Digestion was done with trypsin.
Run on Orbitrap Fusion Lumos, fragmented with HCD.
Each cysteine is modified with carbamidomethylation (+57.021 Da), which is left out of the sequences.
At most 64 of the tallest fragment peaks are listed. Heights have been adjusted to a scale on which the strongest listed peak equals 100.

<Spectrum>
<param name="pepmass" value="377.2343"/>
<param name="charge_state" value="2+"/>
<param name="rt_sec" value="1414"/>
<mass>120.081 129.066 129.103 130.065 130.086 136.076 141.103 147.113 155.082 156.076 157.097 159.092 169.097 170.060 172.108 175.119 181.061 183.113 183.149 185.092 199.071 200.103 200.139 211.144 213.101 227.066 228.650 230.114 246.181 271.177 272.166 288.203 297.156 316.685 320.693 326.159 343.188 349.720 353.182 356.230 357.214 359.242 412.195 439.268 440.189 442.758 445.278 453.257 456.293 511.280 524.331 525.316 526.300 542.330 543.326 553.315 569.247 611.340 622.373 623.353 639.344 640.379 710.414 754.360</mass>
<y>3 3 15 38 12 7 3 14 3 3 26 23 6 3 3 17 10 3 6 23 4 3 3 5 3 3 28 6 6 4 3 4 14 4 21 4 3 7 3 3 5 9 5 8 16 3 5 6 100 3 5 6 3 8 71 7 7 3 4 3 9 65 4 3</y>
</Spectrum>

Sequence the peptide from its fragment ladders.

Precursor: m/z 377.2343; charge: 2+; neutral mass: 752.454 Da.

Reading from the C-terminal end, the y series starts at water plus a proton (19.018):
y1 175.119: +156.101 = R
y2 288.203: +113.084 = L/I
y3 359.242: +71.039 = A
y4 456.293: +97.051 = P
y5 543.326: +87.033 = S
y6 640.379: +97.053 = P
The gap from the last y ion to the whole peptide (MH+) is 113.08, which corresponds to L/I

It matches IPSPAIR, which is 752.454 Da by calculation. The mass differences alone cannot distinguish L from I.

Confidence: 99%
Ions assigned: int(PA-CO) (141.103), int(PS-CO) (157.097), int(PA) (169.097), y1 (175.119), a2 (183.149), int(PS) (185.092), b2 (211.144), y4^2 (228.650), y2-NH3 (271.177), y5^2 (272.166), y2 (288.203), y6^2 (320.693), int(PSPA) (353.182), y3 (359.242), y4-NH3 (439.268), y4 (456.293), y5-H2O (525.316), y5-NH3 (526.300), y5 (543.326), y6-H2O (622.373), y6-NH3 (623.353), y6 (640.379)